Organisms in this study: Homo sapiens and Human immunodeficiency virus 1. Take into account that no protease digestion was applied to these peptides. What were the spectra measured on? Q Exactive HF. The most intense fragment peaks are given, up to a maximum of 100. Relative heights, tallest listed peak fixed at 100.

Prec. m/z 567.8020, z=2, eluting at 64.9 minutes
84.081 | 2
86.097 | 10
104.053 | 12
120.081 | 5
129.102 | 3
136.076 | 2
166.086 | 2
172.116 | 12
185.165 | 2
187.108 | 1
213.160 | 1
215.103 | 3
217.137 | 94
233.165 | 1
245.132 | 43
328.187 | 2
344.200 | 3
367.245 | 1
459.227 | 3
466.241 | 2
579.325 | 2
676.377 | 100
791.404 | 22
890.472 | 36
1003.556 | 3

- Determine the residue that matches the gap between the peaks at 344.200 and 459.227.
  Measured gap 115.027 versus residue mass 115.027: a match to aspartate (D).

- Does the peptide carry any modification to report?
  Modifications to report: none.

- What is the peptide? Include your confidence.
  MIVDPLRSGF
Confidence: 0.99

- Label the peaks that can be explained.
  86.10 immonium L/I | 104.05 immonium M | 120.08 immonium F | 166.09 y1 | 185.17 internal IV-CO | 187.11 internal VD-CO | 213.16 internal IV | 215.10 internal VD | 217.14 a2 | 245.13 b2 | 328.19 internal IVD | 344.20 b3 | 367.25 internal PLR | 459.23 b4 | 466.24 y4 | 579.33 y5 | 676.38 y6 | 791.40 y7 | 890.47 y8 | 1003.56 y9

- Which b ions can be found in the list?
  b2, b3 and b4.

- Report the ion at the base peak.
  For m/z 676.377, the assignment is y6: the last 6 residues (PLRSGF), charge 1+.

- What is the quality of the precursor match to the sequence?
  The computed m/z is 567.8024; the error is therefore -0.8 ppm.